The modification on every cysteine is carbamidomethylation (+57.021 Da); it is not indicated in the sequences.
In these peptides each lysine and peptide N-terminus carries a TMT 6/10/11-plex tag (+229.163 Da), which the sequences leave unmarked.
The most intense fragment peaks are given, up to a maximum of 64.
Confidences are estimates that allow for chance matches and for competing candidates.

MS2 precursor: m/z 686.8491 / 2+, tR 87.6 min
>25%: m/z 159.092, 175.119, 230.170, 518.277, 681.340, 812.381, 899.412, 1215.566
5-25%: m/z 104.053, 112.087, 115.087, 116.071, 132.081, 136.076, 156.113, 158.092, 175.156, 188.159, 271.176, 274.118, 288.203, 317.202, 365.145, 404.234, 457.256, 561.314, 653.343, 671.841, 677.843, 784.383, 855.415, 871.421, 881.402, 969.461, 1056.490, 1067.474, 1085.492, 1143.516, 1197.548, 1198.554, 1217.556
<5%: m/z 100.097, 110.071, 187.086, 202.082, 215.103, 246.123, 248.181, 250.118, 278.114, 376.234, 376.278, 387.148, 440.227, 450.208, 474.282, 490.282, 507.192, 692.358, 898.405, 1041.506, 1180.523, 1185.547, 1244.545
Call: SSNYMSWIR
Conf.: very strong
Lower-ranked matches: none found
PTMs: only the fixed ones
Calculated mass: 1371.6808 Da
Share of listed intensity explained: 71%
Bonds covered: 8 of 8
Peptide ends: one end was not made by the enzyme
Order not shown by the fragments: none
Labelled peaks: 175.119 y1+ | 288.203 y2+ | 474.282 y3+ | 561.314 y4+ | 692.358 y5+ | 855.415 y6+ | 969.461 y7+ | 1056.490 y8+ | 317.202 b1+ | 404.234 b2+ | 518.277 b3+ | 681.340 b4+ | 812.381 b5+ | 899.412 b6+ | 1085.492 b7+ | 158.092 y1-NH3+ | 271.176 y2-NH3+ | 457.256 y3-NH3+ | 881.402 b6-H2O+ | 1067.474 b7-H2O+ | 490.282 a3+ | 653.343 a4+ | 784.383 a5+ | 871.421 a6+ | 677.843 p-H2O++ | 202.082 internal-SN | 246.123 internal-SW-CO | 250.118 internal-NY-CO | 274.118 internal-SW | 278.114 internal-NY | 365.145 internal-SNY | 104.053 imm M | 112.087 imm R-NH3 | 136.076 imm Y | 159.092 imm W | 230.170 tag ion

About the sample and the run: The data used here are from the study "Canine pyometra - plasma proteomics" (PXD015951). The biological material was derived from Canis lupus familiaris. Conditions of this sample: material: blood plasma. Enzyme: trypsin. For these measurements the instrument was Q Exactive Plus.